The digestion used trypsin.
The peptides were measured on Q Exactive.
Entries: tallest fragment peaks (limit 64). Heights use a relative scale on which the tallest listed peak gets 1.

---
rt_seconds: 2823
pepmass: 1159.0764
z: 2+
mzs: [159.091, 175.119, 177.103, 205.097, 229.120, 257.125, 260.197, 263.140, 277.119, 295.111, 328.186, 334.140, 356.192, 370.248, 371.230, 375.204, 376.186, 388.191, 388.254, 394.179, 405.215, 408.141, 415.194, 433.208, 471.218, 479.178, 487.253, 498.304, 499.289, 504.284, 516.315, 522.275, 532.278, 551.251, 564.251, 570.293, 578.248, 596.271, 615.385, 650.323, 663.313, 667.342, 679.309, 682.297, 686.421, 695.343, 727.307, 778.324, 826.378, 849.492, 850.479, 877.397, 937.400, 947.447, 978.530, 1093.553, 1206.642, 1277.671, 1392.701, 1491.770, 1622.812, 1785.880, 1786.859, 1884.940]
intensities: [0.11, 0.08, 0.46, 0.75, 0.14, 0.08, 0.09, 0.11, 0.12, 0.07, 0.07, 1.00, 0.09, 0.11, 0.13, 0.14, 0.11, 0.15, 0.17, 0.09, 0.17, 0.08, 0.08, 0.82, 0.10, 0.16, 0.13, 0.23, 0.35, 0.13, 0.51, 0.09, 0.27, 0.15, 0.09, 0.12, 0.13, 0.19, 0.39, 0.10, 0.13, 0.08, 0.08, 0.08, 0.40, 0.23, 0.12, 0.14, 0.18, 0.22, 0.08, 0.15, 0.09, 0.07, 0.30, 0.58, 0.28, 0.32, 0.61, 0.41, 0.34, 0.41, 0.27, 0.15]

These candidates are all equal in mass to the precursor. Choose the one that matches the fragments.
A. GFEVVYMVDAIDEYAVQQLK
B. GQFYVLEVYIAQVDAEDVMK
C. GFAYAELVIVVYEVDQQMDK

Answer: A

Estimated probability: 99%
Explained peaks: 177.103: a2, 205.097: b2, 229.120: int. EV, 257.125: int. QQ, 260.197: y2, 263.140: int. VY, 277.119: int. FE, 295.111: int. YM, 328.186: int. EVV, 334.140: b3, 356.192: int. VQQ, 370.248: y3-H2O, 371.230: y3-NH3, 376.186: int. FEV, 388.254: y3, 394.179: int. VYM, 405.215: a4, 408.141: int. DEY, 415.194: b4-H2O, 433.208: b4, 479.178: int. DEYA, 498.304: y4-H2O, 499.289: y4-NH3, 504.284: a5, 516.315: y4, 532.278: b5, 615.385: y5, 667.342: a6, 686.421: y6, 695.343: b6, 826.378: b7, 849.492: y7, 978.530: y8, 1093.553: y9, 1206.642: y10, 1277.671: y11, 1392.701: y12, 1491.770: y13, 1622.812: y14, 1785.880: y15, 1884.940: y16